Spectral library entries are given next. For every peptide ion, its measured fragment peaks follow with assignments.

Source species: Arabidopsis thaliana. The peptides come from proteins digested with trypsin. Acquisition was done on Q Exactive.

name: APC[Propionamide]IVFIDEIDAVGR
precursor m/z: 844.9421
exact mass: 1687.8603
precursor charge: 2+
343.145(16) "b(3)";
351.204(6);
385.179(7);
402.237(10);
428.234(4) "a(4)";
456.230(9) "b(4)";
484.262(5) "int PC[Propionamide]IV";
517.275(3) "y(5)";
527.308(4) "a(5)";
555.303(6) "b(5)";
630.352(4);
674.373(2) "a(6)";
702.369(3) "b(6)";
759.411(13) "y(7)";
809.428(5) "y(14) 2+";
874.429(27) "y(8)";
987.516(30) "y(9)";
1134.585(96) "y(10)";
1233.653(100) "y(11)";
1346.740(37) "y(12)";
1520.785(38) "y(13)"
$$$$
ID confidence: fairly confident, 90%

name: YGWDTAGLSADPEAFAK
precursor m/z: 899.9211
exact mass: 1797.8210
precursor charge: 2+
365.220(9) "y(3)";
436.255(14) "y(4)";
445.226(6);
460.184(4) "int GWDT";
516.251(6) "int PEAFA";
522.195(16) "b(4)";
623.251(5) "b(5)";
631.269(6);
662.351(100) "y(6)";
777.382(18) "y(7)";
848.418(19) "y(8)";
935.451(65) "y(9)";
1048.537(25) "y(10)";
1105.559(98) "y(11)";
1176.595(58) "y(12)";
1277.646(44) "y(13)";
1392.671(44) "y(14)"
$$$$
ID confidence: confident, 99%